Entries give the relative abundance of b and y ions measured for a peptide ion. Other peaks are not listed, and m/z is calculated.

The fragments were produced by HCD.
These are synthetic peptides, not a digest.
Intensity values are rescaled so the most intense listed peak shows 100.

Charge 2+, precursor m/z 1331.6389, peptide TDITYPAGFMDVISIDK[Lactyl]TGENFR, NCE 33
175.119	11	y1
217.082	36	b2
322.187	7	y2
330.166	27	b3
431.214	31	b4
436.230	18	y3
565.273	4	y4
594.277	6	b5
622.294	23	y5
691.330	4	b6
723.342	24	y6
762.367	1	b7
819.388	2	b8
923.458	92	y7
966.457	2	b9
1035.004	3	y18^2
1038.485	50	y8
1116.536	2	y19^2
1151.569	21	y9
1238.601	100	y10
1244.583	1	b22^2
1351.685	55	y11
1450.754	36	y12
1565.781	27	y13
1696.821	22	y14
1843.890	7	y15
1900.911	12	y16
1971.948	5	y17

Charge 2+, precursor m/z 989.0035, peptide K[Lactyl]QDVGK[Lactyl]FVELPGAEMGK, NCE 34
147.113	5	y1
204.134	9	y2
329.182	27	b2
335.175	14	y3
444.209	48	b3
464.217	8	y4
535.254	5	y5
543.277	6	b4
592.276	7	y6
600.299	3	b5
689.329	100	y7
800.415	5	b6
802.413	20	y8
931.455	12	y9
947.483	2	b7
1030.524	12	y10
1046.552	3	b8
1175.594	2	b9
1177.592	14	y11
1434.730	14	y13
1533.798	2	y14
1648.825	3	y15

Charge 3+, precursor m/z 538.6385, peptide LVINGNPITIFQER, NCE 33
175.119	9	y1
213.160	16	b2
304.162	4	y2
326.244	2	b3
432.220	7	y3
440.287	2	b4
497.308	3	b5
502.282	2	y8^2
559.304	1	y9^2
579.289	32	y4
611.351	23	b6
692.373	20	y5
708.404	3	b7
793.420	100	y6
821.488	1	b8
906.504	3	y7
922.536	1	b9
1003.557	11	y8
1174.621	2	y10
1288.664	1	y11